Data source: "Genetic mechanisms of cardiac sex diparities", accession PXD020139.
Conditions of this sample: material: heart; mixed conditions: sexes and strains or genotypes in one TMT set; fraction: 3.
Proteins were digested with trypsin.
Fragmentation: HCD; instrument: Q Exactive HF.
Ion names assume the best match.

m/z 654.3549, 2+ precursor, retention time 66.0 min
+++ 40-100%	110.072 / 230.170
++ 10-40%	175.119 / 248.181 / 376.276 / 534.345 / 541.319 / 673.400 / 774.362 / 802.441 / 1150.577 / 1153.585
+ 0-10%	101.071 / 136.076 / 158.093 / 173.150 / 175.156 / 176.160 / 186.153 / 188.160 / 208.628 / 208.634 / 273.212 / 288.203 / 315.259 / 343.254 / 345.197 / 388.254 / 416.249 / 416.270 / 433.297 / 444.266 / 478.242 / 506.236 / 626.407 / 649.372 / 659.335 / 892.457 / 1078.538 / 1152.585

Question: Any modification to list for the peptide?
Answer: Yes, namely a TMT 6/10/11-plex tag on the N-terminus and a TMT 6/10/11-plex tag on K7.

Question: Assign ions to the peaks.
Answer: 101.07 immonium Q; 230.17 whole tag; 376.28 y1; 388.25 a1; 416.25 b1; 416.27 y2-NH3; 433.30 y2; 534.35 y3; 649.37 y4; 659.34 b3; 774.36 b4; 892.46 y6

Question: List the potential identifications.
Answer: (tmt)-WQDDTGK(tmt)
Reliability: 99%